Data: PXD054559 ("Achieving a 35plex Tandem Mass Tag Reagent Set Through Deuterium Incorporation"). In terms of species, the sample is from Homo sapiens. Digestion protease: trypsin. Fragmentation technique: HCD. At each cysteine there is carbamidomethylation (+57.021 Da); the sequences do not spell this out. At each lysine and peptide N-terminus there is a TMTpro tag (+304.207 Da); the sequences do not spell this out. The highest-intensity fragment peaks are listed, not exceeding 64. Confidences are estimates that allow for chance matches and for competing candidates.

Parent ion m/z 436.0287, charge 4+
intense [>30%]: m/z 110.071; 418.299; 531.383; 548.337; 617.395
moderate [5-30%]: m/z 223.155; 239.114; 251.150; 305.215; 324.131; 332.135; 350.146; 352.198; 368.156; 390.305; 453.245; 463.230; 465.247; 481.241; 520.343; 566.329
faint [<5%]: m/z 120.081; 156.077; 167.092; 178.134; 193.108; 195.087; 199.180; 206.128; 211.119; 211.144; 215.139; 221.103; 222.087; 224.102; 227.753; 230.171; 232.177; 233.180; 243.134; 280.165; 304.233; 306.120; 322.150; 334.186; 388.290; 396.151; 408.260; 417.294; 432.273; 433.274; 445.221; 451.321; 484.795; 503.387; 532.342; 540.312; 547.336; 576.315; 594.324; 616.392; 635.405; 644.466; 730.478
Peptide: LLLETHLPS(-18.01)K
ID confidence: 0.90
PTMs: dehydration on S9; Formula: C69[13C]14H139N15[15N]4O20; Precursor error: +3.6 ppm; Backbone bonds with an ion: 8 of 9; Protein match: Nucleolar protein 56 (NOP56, O00567); Position in protein: 78-87; Species: Homo sapiens; Order taken from the database: T5-H6
Fragment annotation: b1 = 418.299; y3 = 617.395; b2 = 531.383; imm H = 110.071; tag ion = 305.215; a1 = 390.305; internal ETH = 368.156; internal ETH-H2O = 350.146; internal TH = 239.114; y2 = 520.343; internal LETH = 481.241; internal HL = 251.150; internal HL-CO = 223.155; internal THL = 352.198; y4 = 730.478; y1 = 451.321; a2 = 503.387; internal TH-CO = 211.119; internal LPS(-18.01) = 280.165; b3 = 644.466; internal TH-H2O = 221.103; internal LE-CO = 215.139; internal LE = 243.134; y7-H2O++ = 540.312; internal LP = 211.144; internal THL-H2O = 334.186; y6++ = 484.795